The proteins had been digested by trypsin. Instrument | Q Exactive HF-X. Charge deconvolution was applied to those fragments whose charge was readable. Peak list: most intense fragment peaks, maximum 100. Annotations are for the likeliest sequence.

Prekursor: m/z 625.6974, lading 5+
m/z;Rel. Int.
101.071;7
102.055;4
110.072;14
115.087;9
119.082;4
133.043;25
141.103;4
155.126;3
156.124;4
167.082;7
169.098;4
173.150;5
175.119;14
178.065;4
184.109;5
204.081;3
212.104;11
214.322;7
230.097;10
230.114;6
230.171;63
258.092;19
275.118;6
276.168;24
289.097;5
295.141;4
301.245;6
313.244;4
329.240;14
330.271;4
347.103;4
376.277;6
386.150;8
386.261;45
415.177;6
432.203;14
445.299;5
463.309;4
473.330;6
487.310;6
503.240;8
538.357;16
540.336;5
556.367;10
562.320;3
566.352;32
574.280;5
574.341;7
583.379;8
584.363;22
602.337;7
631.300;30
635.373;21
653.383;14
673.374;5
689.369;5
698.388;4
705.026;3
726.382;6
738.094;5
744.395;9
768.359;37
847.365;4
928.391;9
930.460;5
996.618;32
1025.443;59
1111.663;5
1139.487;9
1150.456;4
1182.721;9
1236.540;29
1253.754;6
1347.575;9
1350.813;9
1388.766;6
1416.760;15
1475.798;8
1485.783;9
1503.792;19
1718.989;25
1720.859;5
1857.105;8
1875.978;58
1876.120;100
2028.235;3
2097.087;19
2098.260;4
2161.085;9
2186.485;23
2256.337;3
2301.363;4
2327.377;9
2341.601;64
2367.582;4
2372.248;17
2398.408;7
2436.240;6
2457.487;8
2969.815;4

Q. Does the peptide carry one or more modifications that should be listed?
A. Yes, it bears a TMT 6/10/11-plex tag on the N-terminus, carbamidomethylation on C5, a TMT 6/10/11-plex tag on K9, carbamidomethylation on C12, carbamidomethylation on C17 and carbamidomethylation on C23.

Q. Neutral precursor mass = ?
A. The value is 3123.451 Da, the product of (m/z − 1.00728) and 5.

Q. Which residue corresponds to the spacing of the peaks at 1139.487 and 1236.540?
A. Delta = 97.053; match: proline (P) (residue mass 97.053).

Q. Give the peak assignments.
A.
175.12  y1 +R
432.20  y3 +PC[Carbamidomethyl]
503.24  y4 +A
574.28  y5 +A
631.30  y6 +G
768.36  y7 +H
928.39  y8 +C[Carbamidomethyl]
1025.44  y9 +P
1139.49  y10 +N
1236.54  y11 +P
329.24  b1 +[TMT6plex]-V
386.26  b2 +G
584.36  b4 +PT
744.40  b5 +C[Carbamidomethyl]
930.46  b7 +AD
1416.76  b9 +EK[TMT6plex]
1503.79  b10 +S
415.18  y3-NH3
1347.58  y12-NH3
566.35  b4-H2O
726.38  b5-H2O
1485.78  b10-H2O
301.25  a1
556.37  a4
1388.77  a9
1475.80  a10
347.10  int C[Carbamidomethyl]AD
386.15  int PC[Carbamidomethyl]Q
574.34  int EK[TMT6plex]S
602.34  int DEK[TMT6plex]
673.37  int ADEK[TMT6plex]
689.37  int DEK[TMT6plex]S
101.07  imm Q
102.06  imm E
110.07  imm H
133.04  imm C(cam)
230.17  whole tag

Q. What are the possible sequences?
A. [TMT6plex]-VGPTC[Carbamidomethyl]ADEK[TMT6plex]SPC[Carbamidomethyl]QPNPC[Carbamidomethyl]HGAAPC[Carbamidomethyl]R
Probability correct: 99%
Competing matches: none in contention

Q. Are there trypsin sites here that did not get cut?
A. 1 missed: after K9.

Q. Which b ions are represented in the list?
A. b1, b2, b4, b5, b7, b9 and b10.

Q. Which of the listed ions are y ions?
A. y1, y3, y4, y5, y6, y7, y8, y9, y10 and y11.

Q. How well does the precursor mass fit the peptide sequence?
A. Calculated m/z: 625.6975; error: -0.2 ppm.